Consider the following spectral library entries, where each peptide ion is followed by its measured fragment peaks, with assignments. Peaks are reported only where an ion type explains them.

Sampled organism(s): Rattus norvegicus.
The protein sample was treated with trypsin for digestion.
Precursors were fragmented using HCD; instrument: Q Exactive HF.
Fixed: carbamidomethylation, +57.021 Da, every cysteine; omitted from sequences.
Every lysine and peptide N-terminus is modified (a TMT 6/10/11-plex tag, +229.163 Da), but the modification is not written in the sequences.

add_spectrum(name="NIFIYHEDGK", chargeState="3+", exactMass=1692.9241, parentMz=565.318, peaks=[
    (110.07, 100, "imm(H)"),
    (120.08, 15, "imm(F)"),
    (136.08, 40, "imm(Y)"),
    (230.17, 30, "whole tag"),
    (267.11, 5, "internal HE"),
    (301.13, 5, "internal YH"),
    (344.21, 5, "b1+"),
    (376.28, 23, "y1+"),
    (407.72, 17, "y5++"),
    (433.30, 25, "y2+"),
    (457.30, 13, "b2+"),
    (509.29, 5, "b6++"),
    (548.33, 30, "y3+"),
    (559.31, 5, "parent-H2O+++"),
    (573.81, 4, "b7++"),
    (587.34, 5, "b3-NH3+"),
    (604.37, 31, "b3+"),
    (610.82, 57, "y8-NH3++"),
    (659.36, 6, "y4-H2O+"),
    (667.36, 7, "y9-NH3++"),
    (677.37, 38, "y4+"),
    (689.45, 4, "a4+"),
    (717.45, 36, "b4+"),
    (814.43, 11, "y5+"),
    (852.52, 4, "a5+"),
    (880.52, 31, "b5+")
])
Match confidence: firm, 99%

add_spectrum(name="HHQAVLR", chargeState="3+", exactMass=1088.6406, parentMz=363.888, peaks=[
    (101.07, 8, "imm(Q)"),
    (110.07, 100, "imm(H)"),
    (112.09, 15, "imm(R-NH3)"),
    (158.09, 10, "y1-NH3+"),
    (175.12, 58, "y1+"),
    (230.17, 43, "whole tag"),
    (271.18, 7, "y2-NH3+"),
    (288.20, 8, "y2+"),
    (316.68, 6, "b3++"),
    (362.21, 7, "y6++"),
    (367.23, 37, "b1+"),
    (387.27, 9, "y3+"),
    (458.31, 26, "y4+"),
    (504.29, 10, "b2+"),
    (586.37, 10, "y5+")
])
Match confidence: firm, 99%

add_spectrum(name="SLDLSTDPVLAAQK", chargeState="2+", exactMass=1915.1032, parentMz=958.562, peaks=[
    (230.17, 79, "whole tag"),
    (317.20, 16, "b1+"),
    (376.28, 43, "y1+"),
    (430.29, 10, "b2+"),
    (504.33, 22, "y2+"),
    (545.31, 76, "b3+"),
    (575.37, 26, "y3+"),
    (586.34, 10, "y9++"),
    (646.41, 26, "y4+"),
    (658.40, 22, "b4+"),
    (686.40, 15, "y11++"),
    (745.43, 13, "b5+"),
    (759.50, 17, "y5+"),
    (846.47, 10, "b6+"),
    (949.56, 20, "parent-H2O++"),
    (950.03, 50, "parent-NH3++"),
    (955.62, 90, "y7+"),
    (961.51, 100, "b7+"),
    (1070.65, 10, "y8+"),
    (1157.62, 14, "b9+"),
    (1258.72, 14, "y10+"),
    (1371.81, 21, "y11+")
])
Match confidence: firm, 99%

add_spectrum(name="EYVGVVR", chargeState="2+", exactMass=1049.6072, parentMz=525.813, peaks=[
    (112.09, 10, "imm(R-NH3)"),
    (136.08, 19, "imm(Y)"),
    (158.09, 11, "y1-NH3+"),
    (175.12, 86, "y1+"),
    (230.17, 100, "whole tag"),
    (257.16, 13, "y2-NH3+"),
    (331.22, 7, "a1+"),
    (359.21, 11, "b1+"),
    (522.28, 8, "b2+"),
    (529.35, 8, "y5+"),
    (678.36, 28, "b4+"),
    (692.41, 13, "y6+"),
    (777.43, 35, "b5+"),
    (876.49, 13, "b6+")
])
Match confidence: good, 95%